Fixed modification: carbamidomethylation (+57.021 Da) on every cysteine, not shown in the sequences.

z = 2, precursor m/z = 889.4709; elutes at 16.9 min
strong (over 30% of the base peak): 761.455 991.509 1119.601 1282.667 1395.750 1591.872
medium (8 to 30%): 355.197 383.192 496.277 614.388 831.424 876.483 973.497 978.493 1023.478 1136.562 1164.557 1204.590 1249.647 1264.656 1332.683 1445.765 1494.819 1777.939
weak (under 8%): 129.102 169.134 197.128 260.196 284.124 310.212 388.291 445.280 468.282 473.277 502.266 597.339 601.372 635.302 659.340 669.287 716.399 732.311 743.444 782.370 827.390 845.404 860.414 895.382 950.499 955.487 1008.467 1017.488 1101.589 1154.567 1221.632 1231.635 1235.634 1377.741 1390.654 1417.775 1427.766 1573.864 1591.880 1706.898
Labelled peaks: [(1282.667, "y(10)"), (1395.750, "y(11)"), (1119.601, "y(9)"), (1591.872, "y(13)"), (991.509, "y(8)"), (761.455, "y(6)"), (1136.562, "a(10)"), (614.388, "y(5)"), (876.483, "y(7)"), (1777.939, "p"), (1494.819, "y(12)"), (496.277, "b(5)"), (355.197, "a(4)"), (973.497, "y(8)-H2O"), (1164.557, "b(10)"), (383.192, "b(4)"), (1264.656, "y(10)-H2O"), (1017.488, "b(9)"), (1377.741, "y(11)-H2O"), (659.340, "b(6)"), (310.212, "internal PVL"), (284.124, "b(3)"), (197.128, "internal PV"), (468.282, "a(5)"), (1101.589, "y(9)-H2O"), (1390.654, "b(12)"), (1573.864, "y(13)-H2O"), (169.134, "internal PV-CO"), (388.291, "y(3)"), (129.102, "y(1)-H2O"), (743.444, "y(6)-H2O"), (473.277, "internal PVLY"), (502.266, "internal FPEK"), (260.196, "y(2)"), (716.399, "internal PVLYKD"), (1706.898, "y(14)"), (601.372, "internal PVLYK")]
Proposed sequence: ADPVLYKDDFPEKLK (confidence 99%)
Modified residues: none
Molecular formula: C83H128N18O25
Calculated monoisotopic mass: 1776.9298 Da
Mass error: -1.4 ppm
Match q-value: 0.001

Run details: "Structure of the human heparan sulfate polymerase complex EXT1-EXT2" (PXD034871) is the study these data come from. The origin of the sample is Homo sapiens. The sample: strain: FreeStyle 293-F; material: purified recombinant protein complex (EXT1-EXT2); genotype: co-expression of N-terminally truncated EXT1 and EXT2 (His-tagged, secreted); extract: in-gel trypsin digest. Proteolysis: trypsin. The data come from Q Exactive.